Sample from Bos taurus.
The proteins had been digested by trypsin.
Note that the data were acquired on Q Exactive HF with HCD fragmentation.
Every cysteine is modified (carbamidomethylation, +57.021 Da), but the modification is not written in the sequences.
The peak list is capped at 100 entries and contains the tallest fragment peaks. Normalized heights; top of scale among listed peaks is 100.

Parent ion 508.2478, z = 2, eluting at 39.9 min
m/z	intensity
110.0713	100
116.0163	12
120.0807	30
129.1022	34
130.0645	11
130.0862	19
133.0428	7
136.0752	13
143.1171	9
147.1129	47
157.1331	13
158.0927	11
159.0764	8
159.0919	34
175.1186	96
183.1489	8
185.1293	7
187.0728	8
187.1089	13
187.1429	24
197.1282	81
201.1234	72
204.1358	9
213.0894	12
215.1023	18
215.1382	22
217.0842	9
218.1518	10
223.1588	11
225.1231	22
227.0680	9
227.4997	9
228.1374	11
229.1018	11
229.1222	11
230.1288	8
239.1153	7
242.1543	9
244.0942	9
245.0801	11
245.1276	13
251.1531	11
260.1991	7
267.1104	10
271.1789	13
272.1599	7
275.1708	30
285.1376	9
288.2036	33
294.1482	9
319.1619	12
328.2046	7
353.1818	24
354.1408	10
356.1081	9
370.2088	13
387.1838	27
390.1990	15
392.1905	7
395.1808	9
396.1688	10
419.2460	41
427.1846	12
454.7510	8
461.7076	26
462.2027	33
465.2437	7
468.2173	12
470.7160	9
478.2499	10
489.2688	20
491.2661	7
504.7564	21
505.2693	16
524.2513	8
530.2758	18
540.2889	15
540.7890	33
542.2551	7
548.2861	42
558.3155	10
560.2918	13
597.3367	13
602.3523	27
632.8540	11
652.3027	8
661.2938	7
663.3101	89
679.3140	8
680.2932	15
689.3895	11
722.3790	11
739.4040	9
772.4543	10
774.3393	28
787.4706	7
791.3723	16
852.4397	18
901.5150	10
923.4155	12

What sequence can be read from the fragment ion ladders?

The neutral mass of the precursor (m/z 508.2478, 2+) is 1014.481 Da.

From a start of water plus a proton (19.018), the y ions read from the C-terminal end:
y1 175.1186: +156.1008 = R
y2 288.2036: +113.0850 = L/I
y3 419.2460: +131.0424 = M
y4 548.2861: +129.0401 = E
y5 663.3101: +115.0240 = D
y6 791.3723: +128.0622 = Q
Last y ion to MH+: 224.12 = an unread stretch

The b ions, taken from the N-terminus, build up from a proton (1.007):
b? 225.1231: +224.1158 = an unread stretch
b? 353.1818: +128.0587 = Q

Partial sequence: [224.1158]QDEMLR. Read L as L or I.

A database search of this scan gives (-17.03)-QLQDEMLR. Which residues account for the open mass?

- (-17.03)-QL: calculated 224.116, observed 224.1158
Whole peptide: calculated 1014.480 Da, measured 1014.481.

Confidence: 99%
Fragment matches: 158.0927 -> y(1)-NH3; 175.1186 -> y(1); 197.1282 -> a(2); 225.1231 -> b(2); 271.1789 -> y(2)-NH3; 288.2036 -> y(2); 353.1818 -> b(3); 387.1838 -> y(6)-H2O²⁺; 419.2460 -> y(3); 530.2758 -> y(4)-H2O; 548.2861 -> y(4); 663.3101 -> y(5); 774.3393 -> y(6)-NH3; 791.3723 -> y(6)